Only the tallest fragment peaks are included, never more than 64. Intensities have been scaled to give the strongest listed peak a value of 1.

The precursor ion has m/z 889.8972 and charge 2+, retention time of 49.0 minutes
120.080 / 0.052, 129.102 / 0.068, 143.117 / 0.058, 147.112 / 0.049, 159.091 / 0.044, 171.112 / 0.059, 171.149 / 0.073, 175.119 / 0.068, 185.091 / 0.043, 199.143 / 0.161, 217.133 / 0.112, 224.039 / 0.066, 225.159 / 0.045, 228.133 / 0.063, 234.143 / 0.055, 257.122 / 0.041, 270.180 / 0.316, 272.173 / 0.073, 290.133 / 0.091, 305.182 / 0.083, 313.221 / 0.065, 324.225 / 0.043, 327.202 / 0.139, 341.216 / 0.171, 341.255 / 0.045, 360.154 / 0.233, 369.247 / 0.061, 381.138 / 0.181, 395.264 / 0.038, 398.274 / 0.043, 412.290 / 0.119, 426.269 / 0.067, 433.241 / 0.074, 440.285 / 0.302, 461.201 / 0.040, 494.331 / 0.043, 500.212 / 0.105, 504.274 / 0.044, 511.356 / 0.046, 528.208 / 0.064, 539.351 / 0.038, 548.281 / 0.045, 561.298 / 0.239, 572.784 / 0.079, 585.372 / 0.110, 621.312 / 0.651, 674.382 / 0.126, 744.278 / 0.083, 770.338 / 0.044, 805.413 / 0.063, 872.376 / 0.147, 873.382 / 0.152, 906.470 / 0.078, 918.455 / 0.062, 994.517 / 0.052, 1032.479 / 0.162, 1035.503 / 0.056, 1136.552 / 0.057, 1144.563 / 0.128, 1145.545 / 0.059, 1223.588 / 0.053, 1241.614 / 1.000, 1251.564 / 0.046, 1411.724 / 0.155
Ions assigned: [(147.112, "y1 +K"), (234.143, "y2 +S"), (305.182, "y3 +A"), (433.241, "y4 +Q"), (504.274, "y5 +A"), (561.298, "y6 +G"), (674.382, "y7 +I"), (805.413, "y8 +M"), (906.470, "y9 +T"), (1035.503, "y10 +E"), (1136.552, "y11 +T"), (1251.564, "y12 +D"), (381.138, "b4"), (528.208, "b5 +F"), (744.278, "b7 +DT"), (129.102, "y1-H2O"), (500.212, "a5"), (120.080, "imm F")]
Suggested sequence: [-17.0265]-QGDPFDTETMIGAQASK (confidence 99%)
PTMs: cyclisation to pyroglutamate on the N-terminus | Formula: C75H115N19O29S | Explained intensity: 21% | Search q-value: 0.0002 | Precursor neutral mass: 1777.780 Da | Order taken from the database: Q1-P4
Likely interfering peptide: VVAVGLPPESMDLSIPR, 2+, precursor 890.49. Ions: y1 175.119, b2 199.143, b3 270.180, b4 369.247, b5 426.269, b6 539.351, y5 585.372, y10 1144.563, y11 1241.614, y13 1411.724

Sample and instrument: For digestion, trypsin was used. What were the spectra measured on? Q Exactive HF.